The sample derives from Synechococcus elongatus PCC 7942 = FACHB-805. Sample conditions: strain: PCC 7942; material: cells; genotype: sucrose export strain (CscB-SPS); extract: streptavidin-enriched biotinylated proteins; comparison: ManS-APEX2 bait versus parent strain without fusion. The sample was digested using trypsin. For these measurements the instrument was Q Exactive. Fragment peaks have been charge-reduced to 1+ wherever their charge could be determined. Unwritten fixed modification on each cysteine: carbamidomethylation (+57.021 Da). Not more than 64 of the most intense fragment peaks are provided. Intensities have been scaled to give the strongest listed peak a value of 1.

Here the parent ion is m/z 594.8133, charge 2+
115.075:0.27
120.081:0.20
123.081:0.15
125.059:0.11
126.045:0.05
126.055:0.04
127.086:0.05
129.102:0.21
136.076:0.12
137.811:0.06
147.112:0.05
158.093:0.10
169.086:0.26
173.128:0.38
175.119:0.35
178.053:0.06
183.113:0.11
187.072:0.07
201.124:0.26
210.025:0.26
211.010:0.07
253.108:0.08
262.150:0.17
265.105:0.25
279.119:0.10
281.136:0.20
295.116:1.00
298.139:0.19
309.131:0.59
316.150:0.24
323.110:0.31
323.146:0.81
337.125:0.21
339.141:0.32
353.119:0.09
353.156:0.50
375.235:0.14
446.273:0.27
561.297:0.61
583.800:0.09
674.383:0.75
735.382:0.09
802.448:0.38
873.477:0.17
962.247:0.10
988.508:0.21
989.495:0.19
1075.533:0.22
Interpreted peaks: y_1 +R at 175.119 | y_2 +S at 262.150 | y_3 +L at 375.235 | y_4 +A at 446.273 | y_5 +D at 561.297 | y_6 +L at 674.383 | y_7 +Q at 802.448 | y_8 +A at 873.477 | y_9 +D at 988.508 | y_10 +S at 1075.533 | b_2 +LS at 201.124 | b_3 +D at 316.150 | y_1-NH3 at 158.093 | b_2-H2O at 183.113 | b_3-H2O at 298.139 | a_2 at 173.128
Candidates:
1. LSDAQLDALSR [99%]
Elemental formula: C49H85N15O19; Theoretical neutral mass: 1187.6146 Da; Error: -2.2 ppm; Matched intensity: 40%; Backbone bonds with an ion: 10 of 10; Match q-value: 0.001